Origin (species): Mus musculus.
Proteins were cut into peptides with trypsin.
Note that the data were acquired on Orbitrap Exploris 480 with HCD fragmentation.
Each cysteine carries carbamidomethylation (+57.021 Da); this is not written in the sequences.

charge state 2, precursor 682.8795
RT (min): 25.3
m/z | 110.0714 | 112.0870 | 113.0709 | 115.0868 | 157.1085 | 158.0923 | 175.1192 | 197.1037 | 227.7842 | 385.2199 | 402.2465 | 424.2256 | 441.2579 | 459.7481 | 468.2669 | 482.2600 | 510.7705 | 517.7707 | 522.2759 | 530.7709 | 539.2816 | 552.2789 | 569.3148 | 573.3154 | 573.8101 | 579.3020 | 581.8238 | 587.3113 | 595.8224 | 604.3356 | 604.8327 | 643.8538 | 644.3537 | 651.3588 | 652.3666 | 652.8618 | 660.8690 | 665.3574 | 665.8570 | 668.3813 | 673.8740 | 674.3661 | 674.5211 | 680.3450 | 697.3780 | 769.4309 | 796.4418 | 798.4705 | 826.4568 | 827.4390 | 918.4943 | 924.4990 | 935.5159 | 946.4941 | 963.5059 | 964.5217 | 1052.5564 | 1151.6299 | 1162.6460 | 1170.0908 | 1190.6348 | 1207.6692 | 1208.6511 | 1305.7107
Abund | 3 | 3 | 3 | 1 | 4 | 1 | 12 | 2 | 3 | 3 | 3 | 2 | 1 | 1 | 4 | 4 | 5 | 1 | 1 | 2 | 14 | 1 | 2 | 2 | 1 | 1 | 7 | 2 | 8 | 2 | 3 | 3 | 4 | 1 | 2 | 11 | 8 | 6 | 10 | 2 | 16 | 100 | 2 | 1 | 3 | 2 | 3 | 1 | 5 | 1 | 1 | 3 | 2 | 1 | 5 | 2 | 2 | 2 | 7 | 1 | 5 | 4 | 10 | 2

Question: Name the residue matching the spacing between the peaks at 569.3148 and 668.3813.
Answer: The gap amounts to 99.0665; the matching residue is valine (V) at residue mass 99.0684.

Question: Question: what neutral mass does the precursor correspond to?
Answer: With 1.00728 as the proton mass, (m/z − 1.00728) × 2 = 1363.744 Da.

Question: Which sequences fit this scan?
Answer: RGVQQVTGHGGLR 0.99

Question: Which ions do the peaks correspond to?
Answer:
mz,ion
175.1192,y1
402.2465,y4
697.3780,y7
796.4418,y8
924.4990,y9
1052.5564,y10
1151.6299,y11
1208.6511,y12
604.8327,y12 2+
441.2579,b4
569.3148,b5
668.3813,b6
769.4309,b7
385.2199,b7 2+
826.4568,b8
963.5059,b9
482.2600,b9 2+
510.7705,b10 2+
539.2816,b11 2+
1190.6348,b12
595.8224,b12 2+
157.1085,y1-H2O
158.0923,y1-NH3
522.2759,y5-NH3
579.3020,y6-NH3
680.3450,y7-NH3
197.1037,b2-NH3
424.2256,b4-NH3
651.3588,b6-NH3
946.4941,b9-NH3
530.7709,b11-NH3 2+
587.3113,b12-NH3 2+
935.5159,a9
1162.6460,a12
673.8740,prec-H2O 2+
674.3661,prec-NH3 2+
110.0714,immonium H
112.0870,immonium R-NH3